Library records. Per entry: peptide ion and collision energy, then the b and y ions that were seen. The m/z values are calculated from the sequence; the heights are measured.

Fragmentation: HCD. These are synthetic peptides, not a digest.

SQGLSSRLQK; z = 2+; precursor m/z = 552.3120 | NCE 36
147.113,0.14 <y1+>
216.098,0.41 <b2+>
273.119,0.34 <b3+>
359.714,0.02 <y6++>
444.767,0.06 <y8++>
508.796,0.03 <y9++>
631.389,0.10 <y5+>
716.369,0.04 <b7+>
718.421,0.50 <y6+>
829.453,0.04 <b8+>
831.505,0.15 <y7+>
888.526,1.00 <y8+>
957.511,0.03 <b9+>

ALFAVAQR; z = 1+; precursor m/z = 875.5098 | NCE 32
175.119,0.66 <y1+>
185.128,0.08 <b2+>
303.178,0.11 <y2+>
332.197,0.74 <b3+>
374.215,0.16 <y3+>
403.234,1.00 <b4+>
502.302,0.40 <b5+>
573.340,0.21 <b6+>

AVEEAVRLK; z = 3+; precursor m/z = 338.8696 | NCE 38
147.113,0.59 <y1+>
171.113,0.30 <b2+>
260.197,0.14 <y2+>
293.705,0.05 <y5++>
416.298,0.48 <y3+>
515.366,0.42 <y4+>
586.404,1.00 <y5+>
715.446,0.41 <y6+>
844.489,0.16 <y7+>

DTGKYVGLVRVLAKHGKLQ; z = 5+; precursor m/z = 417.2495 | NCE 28
147.076,0.03 <y1+>
217.082,0.12 <b2+>
260.160,0.03 <y2+>
261.161,0.03 <y7+++>
291.672,0.36 <y5++>
355.719,0.02 <y6++>
388.255,0.01 <y3+>
402.198,0.05 <b4+>
416.935,0.14 <y11+++>
445.277,0.11 <y4+>
447.780,0.02 <y8++>
454.630,0.07 <y12+++>
473.637,1.00 <y13+++>
506.659,0.18 <y14+++>
561.014,0.22 <y15+++>
565.262,0.14 <b5+>
582.336,0.13 <y5+>
624.899,0.02 <y11++>
709.951,0.21 <y13++>
759.486,0.04 <y14++>

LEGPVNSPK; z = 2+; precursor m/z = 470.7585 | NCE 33
147.113,0.03 <y1+>
243.134,0.27 <b2+>
244.166,0.13 <y2+>
300.155,0.03 <b3+>
321.184,0.10 <y6++>
331.198,0.12 <y3+>
349.695,0.04 <y7++>
445.241,0.19 <y4+>
544.309,0.09 <y5+>
641.362,0.16 <y6+>
698.383,1.00 <y7+>
827.426,0.28 <y8+>

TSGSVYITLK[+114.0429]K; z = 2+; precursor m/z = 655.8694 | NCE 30
147.113,0.12 <y1+>
189.087,0.21 <b2+>
246.108,0.05 <b3+>
333.140,0.15 <b4+>
389.251,0.26 <y2+>
432.209,0.09 <b5+>
440.269,0.02 <y6++>
502.335,0.17 <y3+>
561.830,0.05 <y9++>
595.272,0.04 <b6+>
603.382,0.52 <y4+>
605.346,0.04 <y10++>
708.356,0.02 <b7+>
716.466,0.48 <y5+>
879.530,1.00 <y6+>
978.598,0.23 <y7+>
1065.630,0.10 <y8+>
1122.652,0.22 <y9+>
1209.684,0.03 <y10+>

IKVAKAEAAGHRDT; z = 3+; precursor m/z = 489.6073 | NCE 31
120.066,0.04 <y1+>
242.186,0.11 <b2+>
264.630,0.03 <y4++>
293.141,0.02 <y5++>
328.659,0.03 <y6++>
341.255,0.06 <b3+>
364.178,0.05 <y7++>
391.194,0.03 <y3+>
406.255,0.01 <b8++>
464.218,0.03 <y9++>
528.253,0.26 <y4+>
563.784,0.35 <y11++>
585.274,0.18 <y5+>
613.318,1.00 <y12++>
656.311,0.14 <y6+>
677.365,0.39 <y13++>
727.348,0.12 <y7+>
740.466,0.02 <b7+>
856.391,0.07 <y8+>
927.428,0.14 <y9+>
1055.523,0.03 <y10+>

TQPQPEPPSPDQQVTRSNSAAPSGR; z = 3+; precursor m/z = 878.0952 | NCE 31
175.119,0.02 <y1+>
230.114,0.18 <b2+>
327.166,0.01 <b3+>
416.225,0.02 <y4+>
455.225,0.02 <b4+>
487.262,0.01 <y5+>
645.331,0.01 <y7+>
729.874,0.17 <y14++>
835.914,0.06 <y16++>
846.406,0.01 <y9+>
879.430,0.04 <y17++>
927.956,0.10 <y18++>
976.483,0.91 <y19++>
1041.004,0.05 <y20++>
1089.530,1.00 <y21++>
1202.086,0.19 <y23++>
1458.741,0.02 <y14+>

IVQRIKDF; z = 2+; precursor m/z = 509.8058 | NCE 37
166.086,0.25 <y1+>
213.160,0.16 <b2+>
249.163,0.04 <b4++>
281.113,0.17 <y2+>
341.218,0.02 <b3+>
403.730,0.04 <y6++>
409.208,0.09 <y3+>
427.266,0.12 <b7++>
453.264,0.17 <y7++>
497.319,0.24 <b4+>
522.292,0.02 <y4+>
610.404,0.06 <b5+>
678.393,0.16 <y5+>
738.498,0.30 <b6+>
806.452,1.00 <y6+>
853.525,0.11 <b7+>
905.520,0.82 <y7+>

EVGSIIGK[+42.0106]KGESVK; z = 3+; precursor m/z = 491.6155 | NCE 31
147.113,0.15 <y1+>
229.118,0.03 <b2+>
246.181,0.03 <y2+>
324.190,0.02 <y6++>
333.213,0.08 <y3+>
409.243,0.06 <y7++>
437.753,0.53 <y8++>
494.295,0.97 <y9++>
519.277,0.15 <y5+>
550.837,0.34 <y10++>
594.353,0.14 <y11++>
622.864,1.00 <y12++>
647.372,0.14 <y6+>
672.398,0.04 <y13++>
817.478,0.05 <y7+>
874.499,0.43 <y8+>
987.583,0.15 <y9+>

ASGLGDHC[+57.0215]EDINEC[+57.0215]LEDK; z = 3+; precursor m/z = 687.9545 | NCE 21
147.113,0.05 <y1+>
159.076,0.30 <b2+>
216.098,0.06 <b3+>
262.140,0.14 <y2+>
329.182,0.15 <b4+>
391.182,0.11 <y3+>
397.173,0.04 <y6++>
454.195,0.23 <y7++>
464.185,0.03 <b9++>
504.266,0.10 <y4+>
510.737,0.06 <y8++>
521.698,0.28 <b10++>
568.250,0.03 <y9++>
578.240,0.22 <b11++>
635.262,0.29 <b12++>
664.297,0.30 <y5+>
699.783,0.14 <b13++>
712.787,0.03 <y11++>
779.798,0.04 <b14++>
781.317,0.03 <y12++>
793.340,0.27 <y6+>
838.830,0.05 <y13++>
867.341,0.71 <y14++>
900.862,0.05 <b16++>
907.383,0.52 <y7+>
923.883,0.12 <y15++>
927.362,0.03 <b9+>
952.393,1.00 <y16++>
958.375,0.03 <b17++>
995.909,0.24 <y17++>
1020.467,0.05 <y8+>
1042.389,0.20 <b10+>
1135.494,0.04 <y9+>
1155.474,0.12 <b11+>

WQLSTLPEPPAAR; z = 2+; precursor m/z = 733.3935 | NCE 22
315.145,0.31 <b2+>
428.229,0.14 <b3+>
511.299,0.17 <y5+>
515.261,0.04 <b4+>
616.309,0.05 <b5+>
640.341,0.05 <y6+>
729.393,0.25 <b6+>
737.394,1.00 <y7+>
850.478,0.15 <y8+>
951.526,0.11 <y9+>
955.488,0.05 <b8+>
1038.558,0.25 <y10+>
1151.642,0.41 <y11+>

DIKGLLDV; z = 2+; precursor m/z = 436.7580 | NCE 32
118.086,1.00 <y1+>
229.118,0.33 <b2+>
233.113,0.43 <y2+>
357.213,0.12 <b3+>
378.219,0.14 <b7++>
414.235,0.38 <b4+>
527.319,0.65 <b5+>
640.403,0.30 <b6+>
644.398,0.15 <y6+>
755.430,0.39 <b7+>